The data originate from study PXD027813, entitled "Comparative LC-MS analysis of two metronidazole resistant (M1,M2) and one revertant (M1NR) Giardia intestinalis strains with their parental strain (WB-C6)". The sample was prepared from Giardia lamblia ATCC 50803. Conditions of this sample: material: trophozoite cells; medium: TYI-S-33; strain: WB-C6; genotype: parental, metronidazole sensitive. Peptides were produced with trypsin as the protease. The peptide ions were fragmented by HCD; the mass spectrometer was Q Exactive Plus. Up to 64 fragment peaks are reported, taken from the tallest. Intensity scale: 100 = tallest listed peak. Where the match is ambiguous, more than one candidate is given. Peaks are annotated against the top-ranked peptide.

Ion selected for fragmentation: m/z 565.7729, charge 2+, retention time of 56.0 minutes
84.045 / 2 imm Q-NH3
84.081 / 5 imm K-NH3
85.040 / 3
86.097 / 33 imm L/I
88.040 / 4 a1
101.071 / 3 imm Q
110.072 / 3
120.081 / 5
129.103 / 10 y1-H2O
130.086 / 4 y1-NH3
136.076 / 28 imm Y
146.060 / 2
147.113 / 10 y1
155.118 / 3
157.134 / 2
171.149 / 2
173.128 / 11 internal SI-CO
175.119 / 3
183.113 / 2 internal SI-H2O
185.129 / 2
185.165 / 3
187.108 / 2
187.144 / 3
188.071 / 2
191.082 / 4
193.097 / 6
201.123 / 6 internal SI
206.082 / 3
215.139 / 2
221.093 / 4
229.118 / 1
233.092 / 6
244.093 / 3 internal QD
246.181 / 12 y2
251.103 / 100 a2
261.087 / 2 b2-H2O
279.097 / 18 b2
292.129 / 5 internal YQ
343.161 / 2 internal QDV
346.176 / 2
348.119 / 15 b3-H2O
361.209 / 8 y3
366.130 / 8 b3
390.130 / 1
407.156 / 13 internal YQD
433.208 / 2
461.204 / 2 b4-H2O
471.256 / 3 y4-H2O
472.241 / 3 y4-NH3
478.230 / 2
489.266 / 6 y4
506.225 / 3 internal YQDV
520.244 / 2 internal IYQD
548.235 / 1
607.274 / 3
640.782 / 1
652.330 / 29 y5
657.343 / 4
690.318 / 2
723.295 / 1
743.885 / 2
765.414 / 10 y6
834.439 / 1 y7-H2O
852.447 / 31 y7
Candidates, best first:
* DYSIYQDVK - 0.99
Modified residues: none | Explained intensity: 83% | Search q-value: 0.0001 | Source protein: RNA helicase (GL50803_0015048, A8BQW1) | Residues: 99-107 | Organism: Giardia intestinalis